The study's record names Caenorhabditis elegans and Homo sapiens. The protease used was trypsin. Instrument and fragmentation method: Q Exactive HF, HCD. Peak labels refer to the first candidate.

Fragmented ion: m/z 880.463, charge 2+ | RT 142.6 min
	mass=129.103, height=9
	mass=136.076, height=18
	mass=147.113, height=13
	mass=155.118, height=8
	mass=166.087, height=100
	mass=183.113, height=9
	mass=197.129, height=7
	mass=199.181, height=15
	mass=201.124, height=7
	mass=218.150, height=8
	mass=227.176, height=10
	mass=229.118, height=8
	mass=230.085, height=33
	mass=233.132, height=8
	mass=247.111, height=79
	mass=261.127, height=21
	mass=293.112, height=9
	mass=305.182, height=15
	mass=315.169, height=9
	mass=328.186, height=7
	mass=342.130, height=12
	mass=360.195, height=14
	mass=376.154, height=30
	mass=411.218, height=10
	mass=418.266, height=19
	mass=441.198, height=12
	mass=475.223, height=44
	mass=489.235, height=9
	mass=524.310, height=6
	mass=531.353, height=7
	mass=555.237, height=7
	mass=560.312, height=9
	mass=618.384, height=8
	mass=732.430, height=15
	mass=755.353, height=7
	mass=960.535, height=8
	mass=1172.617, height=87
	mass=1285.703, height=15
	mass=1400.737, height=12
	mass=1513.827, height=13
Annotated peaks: 129.10 -> y1-H2O, 147.11 -> y1, 183.11 -> b2-CH4SO, 199.18 -> internal LL-CO, 201.12 -> y2-NH3, 218.15 -> y2, 227.18 -> internal LL, 229.12 -> internal LD, 233.13 -> internal M[Oxidation]L-CO, 247.11 -> b2, 261.13 -> internal M[Oxidation]L, 305.18 -> y3, 315.17 -> internal NSL, 342.13 -> internal PDE, 360.20 -> b3, 376.15 -> internal M[Oxidation]LD, 418.27 -> y4, 441.20 -> internal DLPD, 475.22 -> b4, 489.24 -> internal M[Oxidation]LDL, 524.31 -> b5-CH4SO, 531.35 -> y5, 555.24 -> internal PDEVN, 618.38 -> y6, 732.43 -> y7, 960.54 -> y9, 1172.62 -> y11, 1285.70 -> y12, 1400.74 -> y13
Match: VM[Oxidation]LDLPDEVNSLLSAK (confidence 99%)
Explained intensity: 70% | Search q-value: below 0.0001 | Species: Caenorhabditis elegans | Order taken from the database: V1-M2, P6-D7, E8-V9